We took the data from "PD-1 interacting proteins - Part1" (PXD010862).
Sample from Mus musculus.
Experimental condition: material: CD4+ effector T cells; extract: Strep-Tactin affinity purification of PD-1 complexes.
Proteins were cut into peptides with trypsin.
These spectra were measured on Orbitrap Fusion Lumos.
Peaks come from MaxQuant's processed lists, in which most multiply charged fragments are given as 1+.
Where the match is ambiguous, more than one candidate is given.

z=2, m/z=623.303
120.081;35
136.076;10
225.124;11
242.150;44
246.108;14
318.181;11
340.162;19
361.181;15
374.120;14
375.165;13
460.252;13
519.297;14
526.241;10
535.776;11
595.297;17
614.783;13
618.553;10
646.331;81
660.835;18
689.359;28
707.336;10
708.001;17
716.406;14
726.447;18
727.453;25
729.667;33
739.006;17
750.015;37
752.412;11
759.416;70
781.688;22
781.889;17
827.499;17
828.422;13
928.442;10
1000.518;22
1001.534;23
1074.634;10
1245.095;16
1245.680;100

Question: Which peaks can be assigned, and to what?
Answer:
361.181 → y3
374.120 → b3
460.252 → y4
646.331 → y5
759.416 → y6
1001.534 → y8

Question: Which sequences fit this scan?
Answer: EDEILWVGER
Conf.: probable, 90%

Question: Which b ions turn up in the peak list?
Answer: b3.